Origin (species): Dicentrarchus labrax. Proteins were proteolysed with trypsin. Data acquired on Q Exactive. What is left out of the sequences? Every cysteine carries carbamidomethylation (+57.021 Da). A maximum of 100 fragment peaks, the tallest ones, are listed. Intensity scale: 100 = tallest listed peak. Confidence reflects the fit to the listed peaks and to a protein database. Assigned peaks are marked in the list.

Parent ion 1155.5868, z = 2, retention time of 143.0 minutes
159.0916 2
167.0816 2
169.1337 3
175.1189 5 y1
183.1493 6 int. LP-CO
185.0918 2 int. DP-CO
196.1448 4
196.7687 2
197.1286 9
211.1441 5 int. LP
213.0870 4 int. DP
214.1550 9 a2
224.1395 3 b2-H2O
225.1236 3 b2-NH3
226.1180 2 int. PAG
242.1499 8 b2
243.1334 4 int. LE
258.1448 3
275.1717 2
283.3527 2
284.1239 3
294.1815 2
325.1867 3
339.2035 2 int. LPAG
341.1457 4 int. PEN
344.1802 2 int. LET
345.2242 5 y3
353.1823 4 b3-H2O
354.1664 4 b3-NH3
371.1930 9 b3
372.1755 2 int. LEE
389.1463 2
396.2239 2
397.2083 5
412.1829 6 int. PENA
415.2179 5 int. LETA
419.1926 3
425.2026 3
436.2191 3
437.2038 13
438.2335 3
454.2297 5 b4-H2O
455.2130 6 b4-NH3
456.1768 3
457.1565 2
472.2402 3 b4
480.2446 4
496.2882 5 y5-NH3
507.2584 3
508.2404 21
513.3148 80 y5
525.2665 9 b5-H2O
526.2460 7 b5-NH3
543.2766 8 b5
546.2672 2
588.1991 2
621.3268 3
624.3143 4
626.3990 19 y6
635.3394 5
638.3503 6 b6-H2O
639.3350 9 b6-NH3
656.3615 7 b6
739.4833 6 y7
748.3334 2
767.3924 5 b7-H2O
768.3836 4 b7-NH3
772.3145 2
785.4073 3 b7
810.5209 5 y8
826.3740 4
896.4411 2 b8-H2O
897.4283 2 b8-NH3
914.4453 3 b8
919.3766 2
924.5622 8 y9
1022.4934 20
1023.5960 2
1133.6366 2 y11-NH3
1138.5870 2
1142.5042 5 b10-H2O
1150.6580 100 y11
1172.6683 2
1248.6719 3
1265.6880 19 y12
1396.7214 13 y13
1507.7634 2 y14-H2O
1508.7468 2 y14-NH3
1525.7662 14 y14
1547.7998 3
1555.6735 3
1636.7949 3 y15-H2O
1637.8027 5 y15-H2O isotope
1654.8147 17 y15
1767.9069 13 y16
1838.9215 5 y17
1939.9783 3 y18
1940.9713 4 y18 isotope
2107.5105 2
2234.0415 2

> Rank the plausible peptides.
QLETALEEMDPENALLPAGLR (0.99)

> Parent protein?
Tropomodulin 2 (tmod2, A0A8C4IL84), residues 62 to 82.

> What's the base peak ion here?
The peak at m/z 1150.6580 is y11: the last 11 residues (PENALLPAGLR), charge 1+.

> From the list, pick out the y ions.
y1, y3, y5, y6, y7, y8, y9, y11, y12, y13, y14, y15, y16, y17 and y18.